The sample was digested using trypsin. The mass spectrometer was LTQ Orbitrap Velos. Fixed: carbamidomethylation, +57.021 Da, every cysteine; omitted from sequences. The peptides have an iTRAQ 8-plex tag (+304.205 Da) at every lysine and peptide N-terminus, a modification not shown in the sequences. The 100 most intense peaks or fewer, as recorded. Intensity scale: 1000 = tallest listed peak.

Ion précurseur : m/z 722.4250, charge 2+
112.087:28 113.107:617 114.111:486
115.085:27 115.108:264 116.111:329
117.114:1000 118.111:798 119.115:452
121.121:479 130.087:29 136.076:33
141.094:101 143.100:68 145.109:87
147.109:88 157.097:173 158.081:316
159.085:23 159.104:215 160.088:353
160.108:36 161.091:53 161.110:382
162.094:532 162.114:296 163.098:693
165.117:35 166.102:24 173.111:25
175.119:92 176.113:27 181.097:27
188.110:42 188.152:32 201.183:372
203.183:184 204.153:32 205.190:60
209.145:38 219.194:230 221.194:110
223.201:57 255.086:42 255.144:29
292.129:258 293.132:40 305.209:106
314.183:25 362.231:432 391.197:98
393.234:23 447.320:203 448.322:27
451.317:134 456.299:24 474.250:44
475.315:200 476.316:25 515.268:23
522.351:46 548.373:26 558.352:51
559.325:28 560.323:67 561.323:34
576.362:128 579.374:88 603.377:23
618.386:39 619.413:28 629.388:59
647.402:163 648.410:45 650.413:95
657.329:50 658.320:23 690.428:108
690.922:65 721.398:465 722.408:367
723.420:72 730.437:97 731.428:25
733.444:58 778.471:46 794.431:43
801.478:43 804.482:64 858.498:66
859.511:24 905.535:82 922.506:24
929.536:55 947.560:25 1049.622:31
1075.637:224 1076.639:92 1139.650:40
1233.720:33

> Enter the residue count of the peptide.
Residue count: 9.

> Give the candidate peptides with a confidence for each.
GITAM[Oxidation]AGAK (confidence 99%)

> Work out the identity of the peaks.
m/z 117.114: reporter
m/z 118.111: reporter
m/z 113.107: reporter
m/z 114.111: reporter
m/z 121.121: reporter
m/z 119.115: reporter
m/z 362.231: b1
m/z 116.111: reporter
m/z 115.108: reporter
m/z 447.320: a2
m/z 475.315: b2
m/z 647.402: b4
m/z 451.317: y1
m/z 576.362: b3
m/z 690.428: p-CH4SO^2
m/z 305.209: cleaved tag
m/z 730.437: b5-CH4SO
m/z 650.413: y4
m/z 579.374: y3
m/z 905.535: y7-CH4SO
m/z 858.498: b7-CH4SO
m/z 804.482: y6-CH4SO
m/z 629.388: b4-H2O
m/z 733.444: y5-CH4SO
m/z 929.536: b8-CH4SO
m/z 558.352: b3-H2O
m/z 522.351: y2
m/z 648.410: b4+i
m/z 801.478: b6-CH4SO
m/z 794.431: b5
m/z 448.322: a2+i
m/z 548.373: a3
m/z 476.316: b2+i
m/z 922.506: b7

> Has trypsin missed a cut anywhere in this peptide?
Missed sites: 0.

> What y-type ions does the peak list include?
y1, y2, y3 and y4.

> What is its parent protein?
Pre-mRNA-processing factor 19 (PTTT1_LOCUS17668, A0A8J9S4K9), residues 247 to 255.